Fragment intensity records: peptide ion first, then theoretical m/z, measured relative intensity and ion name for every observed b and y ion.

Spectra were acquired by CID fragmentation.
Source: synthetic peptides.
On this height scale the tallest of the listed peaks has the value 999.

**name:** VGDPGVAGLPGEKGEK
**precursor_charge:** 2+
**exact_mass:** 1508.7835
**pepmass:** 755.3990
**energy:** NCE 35
333.177 : 10 (y3)
426.198 : 10 (b5)
461.272 : 20 (y4)
525.267 : 50 (b6)
596.304 : 40 (b7)
619.841 : 999 (y13++)
647.336 : 30 (y6)
677.354 : 30 (y14++)
744.389 : 130 (y7)
766.409 : 50 (b9)
857.473 : 20 (y8)
914.494 : 100 (y9)
985.531 : 130 (y10)
1049.526 : 10 (b12)

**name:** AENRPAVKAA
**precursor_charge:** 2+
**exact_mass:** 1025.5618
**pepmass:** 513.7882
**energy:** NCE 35
161.092 : 20 (y2)
201.087 : 40 (b2)
289.187 : 120 (y3)
369.698 : 80 (b7++)
388.255 : 20 (y4)
413.748 : 330 (y8++)
433.746 : 160 (b8++)
469.264 : 999 (b9++)
471.231 : 70 (b4)
478.270 : 100 (y9++)
556.345 : 40 (y6)
639.321 : 50 (b6)
738.389 : 619 (b7)
826.489 : 20 (y8)
866.484 : 200 (b8)

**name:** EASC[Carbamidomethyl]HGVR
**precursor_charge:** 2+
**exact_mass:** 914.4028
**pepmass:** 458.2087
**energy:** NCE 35
175.119 : 280 (y1)
201.087 : 120 (b2)
234.638 : 90 (y4++)
274.187 : 100 (y2)
288.119 : 40 (b3)
293.108 : 10 (b5++)
314.653 : 130 (y5++)
321.619 : 50 (b6++)
331.209 : 659 (y3)
358.169 : 999 (y6++)
371.153 : 110 (b7++)
393.687 : 719 (y7++)
448.150 : 40 (b4)
468.268 : 430 (y4)
585.209 : 200 (b5)
628.298 : 190 (y5)
642.230 : 50 (b6)
715.330 : 400 (y6)
741.298 : 180 (b7)
786.368 : 30 (y7)

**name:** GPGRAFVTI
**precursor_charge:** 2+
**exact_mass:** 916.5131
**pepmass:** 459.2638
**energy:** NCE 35
132.102 : 40 (y1)
233.150 : 589 (y2)
332.218 : 50 (y3)
343.193 : 120 (b7++)
393.716 : 999 (b8++)
430.753 : 20 (y8++)
439.241 : 140 (b5)
479.286 : 90 (y4)
586.310 : 120 (b6)
685.378 : 919 (b7)
786.426 : 440 (b8)

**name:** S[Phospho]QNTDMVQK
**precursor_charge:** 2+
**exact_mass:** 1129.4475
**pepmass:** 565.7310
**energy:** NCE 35
253.144 : 20 (y4++)
275.171 : 490 (y2)
296.064 : 440 (b2)
374.240 : 549 (y3)
410.107 : 280 (b3)
418.203 : 340 (y7++)
482.232 : 50 (y8++)
505.280 : 539 (y4)
511.155 : 500 (b4)
620.307 : 789 (y5)
626.182 : 280 (b5)
721.355 : 909 (y6)
757.222 : 120 (b6)
835.398 : 999 (y7)
856.291 : 180 (b7)
984.349 : 539 (b8)

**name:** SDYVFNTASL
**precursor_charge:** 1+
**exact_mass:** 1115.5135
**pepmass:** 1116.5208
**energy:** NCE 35
366.130 : 14 (b3)
465.198 : 43 (b4)
505.262 : 72 (y5)
612.266 : 87 (b5)
652.330 : 217 (y6)
726.309 : 159 (b6)
751.398 : 72 (y7)
827.357 : 304 (b7)
898.394 : 999 (b8)
914.462 : 87 (y8)
985.426 : 637 (b9)

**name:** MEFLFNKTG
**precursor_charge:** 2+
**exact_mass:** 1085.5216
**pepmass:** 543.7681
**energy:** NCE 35
177.087 : 110 (y2)
261.090 : 569 (b2)
305.182 : 60 (y3)
340.192 : 40 (y6++)
408.159 : 430 (b3)
413.727 : 70 (y7++)
419.225 : 300 (y4)
455.728 : 70 (b7++)
478.248 : 20 (y8++)
506.252 : 999 (b8++)
521.243 : 430 (b4)
566.293 : 739 (y5)
668.311 : 150 (b5)
679.377 : 330 (y6)
782.354 : 90 (b6)
826.446 : 899 (y7)
910.449 : 360 (b7)
955.488 : 70 (y8)
1011.497 : 10 (b8)

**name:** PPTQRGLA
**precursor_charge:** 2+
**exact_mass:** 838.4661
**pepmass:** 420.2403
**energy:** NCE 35
195.113 : 30 (b2)
290.664 : 40 (b5++)
296.160 : 20 (b3)
319.174 : 10 (b6++)
323.188 : 30 (y6++)
371.714 : 999 (y7++)
375.716 : 120 (b7++)
544.320 : 60 (y5)
645.368 : 180 (y6)
742.421 : 480 (y7)

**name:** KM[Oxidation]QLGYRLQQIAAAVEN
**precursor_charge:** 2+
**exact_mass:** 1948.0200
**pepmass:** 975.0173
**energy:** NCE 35
361.172 : 25 (y3)
404.196 : 12 (b3)
432.209 : 12 (y4)
503.246 : 37 (y5)
517.280 : 25 (b4)
574.283 : 100 (y6)
606.838 : 12 (y11++)
631.837 : 25 (b10++)
687.367 : 100 (y7)
688.379 : 137 (b11++)
716.881 : 50 (y13++)
723.898 : 162 (b12++)
737.365 : 50 (b6)
759.417 : 300 (b13++)
773.423 : 87 (y14++)
794.935 : 575 (b14++)
815.426 : 137 (y8)
837.452 : 37 (y15++)
844.469 : 999 (b15++)
893.466 : 75 (b7)
908.991 : 861 (b16++)
910.970 : 137 (y16++)
943.484 : 537 (y9)
1006.550 : 25 (b8)
1056.568 : 25 (y10)
1134.609 : 87 (b9)
1212.670 : 25 (y11)
1262.667 : 87 (b10)
1375.733 : 225 (y12)
1432.754 : 62 (y13)
1446.789 : 137 (b12)
1517.826 : 62 (b13)
1588.863 : 25 (b14)

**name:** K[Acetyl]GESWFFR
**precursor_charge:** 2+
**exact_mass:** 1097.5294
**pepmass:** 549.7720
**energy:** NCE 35
175.119 : 100 (y1)
228.134 : 400 (b2)
322.187 : 509 (y2)
357.177 : 559 (b3)
444.209 : 180 (b4)
469.256 : 769 (y3)
630.288 : 100 (b5)
655.335 : 549 (y4)
742.367 : 999 (y5)
777.357 : 110 (b6)
871.410 : 589 (y6)
924.425 : 70 (b7)
928.431 : 420 (y7)

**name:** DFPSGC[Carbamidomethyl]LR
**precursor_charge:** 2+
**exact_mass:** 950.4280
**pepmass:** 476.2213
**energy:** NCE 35
263.103 : 110 (b2)
345.174 : 999 (y6++)
360.155 : 10 (b3)
418.708 : 10 (y7++)
447.187 : 20 (b4)
448.234 : 40 (y3)
505.255 : 20 (y4)
592.287 : 30 (y5)
689.340 : 310 (y6)

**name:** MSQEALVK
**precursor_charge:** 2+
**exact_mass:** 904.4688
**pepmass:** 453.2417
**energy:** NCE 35
147.113 : 81 (y1)
219.080 : 267 (b2)
246.181 : 93 (y2)
344.205 : 151 (y6++)
347.138 : 23 (b3)
359.265 : 58 (y3)
387.721 : 81 (y7++)
430.302 : 116 (y4)
476.181 : 46 (b4)
547.218 : 35 (b5)
559.345 : 302 (y5)
660.302 : 81 (b6)
687.404 : 929 (y6)
759.371 : 151 (b7)
774.436 : 999 (y7)

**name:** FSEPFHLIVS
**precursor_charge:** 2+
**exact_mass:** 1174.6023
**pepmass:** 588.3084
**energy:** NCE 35
205.118 : 130 (y2)
235.108 : 20 (b2)
364.150 : 30 (b3)
431.286 : 10 (y4)
471.258 : 30 (y8++)
486.253 : 160 (b8++)
514.774 : 20 (y9++)
535.787 : 999 (b9++)
568.345 : 10 (y5)
608.271 : 30 (b5)
745.330 : 30 (b6)
812.466 : 140 (y7)
858.414 : 30 (b7)
941.509 : 40 (y8)
971.499 : 450 (b8)
1028.541 : 20 (y9)
1070.567 : 90 (b9)